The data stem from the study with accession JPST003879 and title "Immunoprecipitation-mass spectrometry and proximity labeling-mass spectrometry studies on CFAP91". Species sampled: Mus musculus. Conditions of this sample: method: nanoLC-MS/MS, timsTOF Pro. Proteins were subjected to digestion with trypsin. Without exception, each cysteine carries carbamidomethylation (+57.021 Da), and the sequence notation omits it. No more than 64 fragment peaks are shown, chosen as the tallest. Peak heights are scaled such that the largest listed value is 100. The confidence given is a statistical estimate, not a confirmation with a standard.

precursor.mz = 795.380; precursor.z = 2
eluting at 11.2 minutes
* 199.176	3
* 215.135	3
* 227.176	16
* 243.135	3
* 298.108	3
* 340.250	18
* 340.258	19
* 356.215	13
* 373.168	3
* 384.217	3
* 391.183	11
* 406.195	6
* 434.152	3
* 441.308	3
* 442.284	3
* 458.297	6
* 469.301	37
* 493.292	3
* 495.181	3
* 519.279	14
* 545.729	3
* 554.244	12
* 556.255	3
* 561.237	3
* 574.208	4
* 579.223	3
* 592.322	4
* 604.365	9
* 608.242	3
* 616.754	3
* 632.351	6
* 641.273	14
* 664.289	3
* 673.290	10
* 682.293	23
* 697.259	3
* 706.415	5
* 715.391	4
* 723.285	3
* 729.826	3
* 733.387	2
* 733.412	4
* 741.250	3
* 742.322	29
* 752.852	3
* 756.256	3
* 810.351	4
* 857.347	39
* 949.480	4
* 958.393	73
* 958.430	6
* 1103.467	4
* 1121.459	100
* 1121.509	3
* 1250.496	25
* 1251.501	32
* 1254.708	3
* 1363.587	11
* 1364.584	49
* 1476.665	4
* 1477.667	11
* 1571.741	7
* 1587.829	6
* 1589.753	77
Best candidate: LLLEYTDTSYEDK (99%)
Calculated monoisotopic mass: 1588.7508 Da | Matched intensity: 75% | Bond coverage: 10 of 12 | Precursor neutral mass: 1588.745 Da
Ions assigned:
m/z 227.18: b2
m/z 243.14: int(LE)
m/z 340.26: b3
m/z 356.22: int(LLE)
m/z 373.17: y3-H2O
m/z 391.18: y3
m/z 406.20: int(LEY)
m/z 441.31: a4
m/z 469.30: b4
m/z 519.28: int(LLEY)
m/z 554.24: y4
m/z 561.24: y9++
m/z 616.75: y10-H2O++
m/z 641.27: y5
m/z 673.29: y11-H2O++
m/z 682.29: y11++
m/z 715.39: b6-H2O
m/z 729.83: y12-H2O++
m/z 733.41: b6
m/z 742.32: y6
m/z 857.35: y7
m/z 949.48: b8
m/z 958.39: y8
m/z 1121.46: y9
m/z 1250.50: y10
m/z 1251.50: y10 M+1
m/z 1363.59: y11
m/z 1476.67: y12
m/z 1589.75: precursor